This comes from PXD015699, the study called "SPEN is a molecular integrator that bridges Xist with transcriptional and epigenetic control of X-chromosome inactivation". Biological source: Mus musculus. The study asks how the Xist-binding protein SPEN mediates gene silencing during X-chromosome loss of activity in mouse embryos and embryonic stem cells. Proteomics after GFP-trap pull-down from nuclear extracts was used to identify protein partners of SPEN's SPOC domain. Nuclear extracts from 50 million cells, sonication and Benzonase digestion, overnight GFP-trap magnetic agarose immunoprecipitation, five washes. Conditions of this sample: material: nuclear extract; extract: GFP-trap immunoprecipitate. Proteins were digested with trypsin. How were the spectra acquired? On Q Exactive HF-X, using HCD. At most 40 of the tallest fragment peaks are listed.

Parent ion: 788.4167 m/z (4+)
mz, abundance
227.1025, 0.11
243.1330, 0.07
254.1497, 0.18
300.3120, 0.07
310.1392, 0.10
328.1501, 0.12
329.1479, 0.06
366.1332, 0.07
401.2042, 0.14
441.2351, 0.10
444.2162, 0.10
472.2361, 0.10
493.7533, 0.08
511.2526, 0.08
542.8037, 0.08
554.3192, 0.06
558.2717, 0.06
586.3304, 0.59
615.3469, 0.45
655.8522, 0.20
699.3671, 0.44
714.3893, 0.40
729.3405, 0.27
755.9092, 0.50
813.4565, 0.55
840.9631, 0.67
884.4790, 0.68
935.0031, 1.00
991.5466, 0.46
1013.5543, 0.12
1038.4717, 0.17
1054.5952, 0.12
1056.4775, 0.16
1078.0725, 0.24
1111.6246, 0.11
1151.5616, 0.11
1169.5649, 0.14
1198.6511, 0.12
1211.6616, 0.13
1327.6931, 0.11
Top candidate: ASLEAGAEPETIITSGLISPEGLAIDHFRR (prob. 0.90)
Modified residues: none
Formula: C138H224N38O46
Bonds covered: 13 of 29
Assigned peaks:
935.0031 → y17++
884.4790 → y16++
840.9631 → y15++
755.9092 → y13++
991.5466 → y18++
615.3469 → y4+
699.3671 → y12++
729.3405 → b8+
655.8522 → y11++
254.1497 → b3-H2O+
1038.4717 → b11-H2O+
1056.4775 → b11+
401.2042 → b4+
1169.5649 → b12+
1211.6616 → y22++
328.1501 → int. PET
1151.5616 → b12-H2O+
227.1025 → int. EP
310.1392 → int. PET-H2O
441.2351 → int. HFR
472.2361 → b5+
511.2526 → b6-H2O+
542.8037 → y9++
243.1330 → int. LE
329.1479 → int. EAGA
554.3192 → int. PETII